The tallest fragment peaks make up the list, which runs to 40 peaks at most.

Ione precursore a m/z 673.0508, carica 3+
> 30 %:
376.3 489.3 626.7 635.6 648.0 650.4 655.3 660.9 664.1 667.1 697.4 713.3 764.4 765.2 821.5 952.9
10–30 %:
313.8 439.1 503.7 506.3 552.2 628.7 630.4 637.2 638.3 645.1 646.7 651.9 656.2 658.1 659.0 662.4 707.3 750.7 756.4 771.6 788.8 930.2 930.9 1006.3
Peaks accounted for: 376.3 (y1), 489.3 (y2), 313.8 (y3++), 697.4 (y4), 764.4 (b4), 1006.3 (b6), 503.7 (b6++), 660.9 (b9++), 765.2 (b11++), 821.5 (b12++), 651.9 (b9-H2O++), 506.3 (b2 or y7++), 667.1 (parent-H2O+++)
Top hit: [+229.1629]-YIEELESQVAHLK[+229.1629]
How sure: 99%
Modified residues: a TMT 6/10/11-plex tag on the N-terminus and a TMT 6/10/11-plex tag on K13
Monoisotopic mass: 2016.1297 Da
Error: +0.4 ppm
Matched intensity: 34%
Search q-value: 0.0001
Source protein: ORC ubiquitin ligase 1 (Obi1, Q8K2Y0)
Taxon: Mus musculus
Observed mass: 2016.131 Da
Residues the ladder does not order: Y1-E4, L5-E6, S7-V9

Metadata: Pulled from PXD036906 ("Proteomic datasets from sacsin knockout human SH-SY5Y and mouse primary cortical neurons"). Taxonomy: Mus musculus. The sample was digested using trypsin. These are CID spectra. Fragment m/z values are accurate only to about 0.5.